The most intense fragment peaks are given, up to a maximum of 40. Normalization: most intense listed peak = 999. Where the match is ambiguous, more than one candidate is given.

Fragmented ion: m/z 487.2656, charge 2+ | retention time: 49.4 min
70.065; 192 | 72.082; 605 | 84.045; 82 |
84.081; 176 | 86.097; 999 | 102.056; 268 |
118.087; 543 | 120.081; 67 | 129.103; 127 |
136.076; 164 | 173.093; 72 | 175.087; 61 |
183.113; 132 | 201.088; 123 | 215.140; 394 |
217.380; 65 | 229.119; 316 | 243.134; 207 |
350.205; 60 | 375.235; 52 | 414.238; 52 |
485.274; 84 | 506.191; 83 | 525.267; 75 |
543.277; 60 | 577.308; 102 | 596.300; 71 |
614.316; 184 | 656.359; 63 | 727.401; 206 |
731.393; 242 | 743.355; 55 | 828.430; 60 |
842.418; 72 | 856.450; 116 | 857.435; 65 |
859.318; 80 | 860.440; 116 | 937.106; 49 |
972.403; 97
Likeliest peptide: LEDKGLAEV
How sure: 99%
Modified residues: none
Formula: C42H72N10O16
Monoisotopic mass: 972.5128 Da
Bonds covered: 6 of 8
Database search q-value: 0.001
Taxon: Homo sapiens
Observed mass: 972.517 Da
Marked peaks: 72.082 V immonium, 84.045 E-H2O immonium, 84.081 K-NH3 immonium, 86.097 L/I immonium, 102.056 E immonium, 118.087 y1, 173.093 internal-AE-CO, 201.088 internal-AE, 215.140 a2, 229.119 y2-H2O, 243.134 b2, 414.238 internal-DKGL, 525.267 b5-H2O, 543.277 b5, 656.359 b6, 727.401 b7, 731.393 y7, 842.418 y8-H2O, 856.450 b8, 860.440 y8

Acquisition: Source species: Homo sapiens. A protease was not used on the sample before the peptides were measured. Instrument for these spectra: orbitrap.